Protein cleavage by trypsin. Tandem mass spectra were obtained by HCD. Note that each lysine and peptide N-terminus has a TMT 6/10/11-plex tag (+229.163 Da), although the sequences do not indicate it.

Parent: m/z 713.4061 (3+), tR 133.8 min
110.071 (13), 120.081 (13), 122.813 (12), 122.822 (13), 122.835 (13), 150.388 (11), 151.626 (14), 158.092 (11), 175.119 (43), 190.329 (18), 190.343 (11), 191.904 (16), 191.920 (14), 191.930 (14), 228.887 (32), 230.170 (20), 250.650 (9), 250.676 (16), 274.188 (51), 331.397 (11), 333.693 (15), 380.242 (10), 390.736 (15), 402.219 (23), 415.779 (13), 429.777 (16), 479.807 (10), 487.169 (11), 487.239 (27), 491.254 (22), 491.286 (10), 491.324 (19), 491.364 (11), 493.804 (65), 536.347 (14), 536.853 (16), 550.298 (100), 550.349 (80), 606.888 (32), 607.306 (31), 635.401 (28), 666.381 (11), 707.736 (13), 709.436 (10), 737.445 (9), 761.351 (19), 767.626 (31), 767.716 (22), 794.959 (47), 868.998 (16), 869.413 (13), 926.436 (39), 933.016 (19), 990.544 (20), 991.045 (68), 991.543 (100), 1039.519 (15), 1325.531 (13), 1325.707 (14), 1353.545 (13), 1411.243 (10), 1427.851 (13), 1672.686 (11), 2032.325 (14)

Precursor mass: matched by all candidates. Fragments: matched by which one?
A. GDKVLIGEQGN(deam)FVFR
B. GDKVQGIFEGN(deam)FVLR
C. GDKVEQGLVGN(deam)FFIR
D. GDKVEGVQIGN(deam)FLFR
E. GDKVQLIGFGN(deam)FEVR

E, namely GDKVQLIGFGN(deam)FEVR. Ion types: b and y; matched: 5 for A, 6 for B, 5 for C, 5 for D and 17 for E.

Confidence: almost certain
Peaks accounted for: 175.119 y1 +R | 274.188 y2 +V | 550.298 y4 +FE | 869.413 y7 +FGN(deam) | 926.436 y8 +G | 1039.519 y9 +I | 868.998 y13++ | 402.219 b2 +GD | 380.242 b3++ +K | 429.777 b4++ +V | 493.804 b5++ +Q | 550.349 b6++ +L | 606.888 b7++ +I | 635.401 b8++ +G | 737.445 b10++ +FG | 794.959 b11++ +N(deam) | 933.016 b13++ +FE | 158.092 y1-NH3 | 707.736 precursor-NH3+++ | 120.081 immonium F | 230.170 intact tag